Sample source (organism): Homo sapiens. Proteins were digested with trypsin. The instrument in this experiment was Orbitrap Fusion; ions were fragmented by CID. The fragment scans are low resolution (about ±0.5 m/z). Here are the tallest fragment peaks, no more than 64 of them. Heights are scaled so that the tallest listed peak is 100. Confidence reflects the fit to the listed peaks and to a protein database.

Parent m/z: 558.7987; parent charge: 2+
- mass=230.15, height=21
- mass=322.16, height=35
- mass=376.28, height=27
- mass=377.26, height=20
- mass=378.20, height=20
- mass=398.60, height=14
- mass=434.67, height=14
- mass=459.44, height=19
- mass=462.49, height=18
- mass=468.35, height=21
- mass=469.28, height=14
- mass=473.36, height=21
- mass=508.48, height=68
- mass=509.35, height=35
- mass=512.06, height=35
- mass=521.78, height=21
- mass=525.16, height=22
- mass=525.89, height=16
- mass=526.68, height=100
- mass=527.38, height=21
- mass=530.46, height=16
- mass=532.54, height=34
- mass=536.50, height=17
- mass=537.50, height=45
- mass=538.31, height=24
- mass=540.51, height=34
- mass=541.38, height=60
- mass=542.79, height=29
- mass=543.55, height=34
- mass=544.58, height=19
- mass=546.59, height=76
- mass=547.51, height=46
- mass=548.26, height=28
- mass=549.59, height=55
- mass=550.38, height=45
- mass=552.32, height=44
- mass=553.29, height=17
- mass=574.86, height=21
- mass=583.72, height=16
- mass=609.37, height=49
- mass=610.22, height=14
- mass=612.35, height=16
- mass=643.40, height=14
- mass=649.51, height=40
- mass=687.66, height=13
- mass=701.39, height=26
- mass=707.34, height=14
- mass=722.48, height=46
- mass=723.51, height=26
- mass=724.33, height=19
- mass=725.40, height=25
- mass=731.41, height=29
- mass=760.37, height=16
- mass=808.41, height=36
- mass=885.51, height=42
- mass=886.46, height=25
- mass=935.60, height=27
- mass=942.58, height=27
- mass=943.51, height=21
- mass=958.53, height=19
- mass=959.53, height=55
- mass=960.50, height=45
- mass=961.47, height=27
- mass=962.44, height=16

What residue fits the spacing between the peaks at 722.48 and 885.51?
Difference 163.03, in line with tyrosine (Y) (residue mass 163.06).

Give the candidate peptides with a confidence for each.
[+229.1629]-YSELYGR
How sure: confident
Not ruled out: nothing close

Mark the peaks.
508.48 y4+, 549.59 parent-H2O++, 609.37 b3+, 722.48 b4+, 885.51 b5+, 942.58 b6+, 723.51 b4+ 13C, 886.46 b5+ 13C, 943.51 b6+ 13C, 610.22 b3+ 13C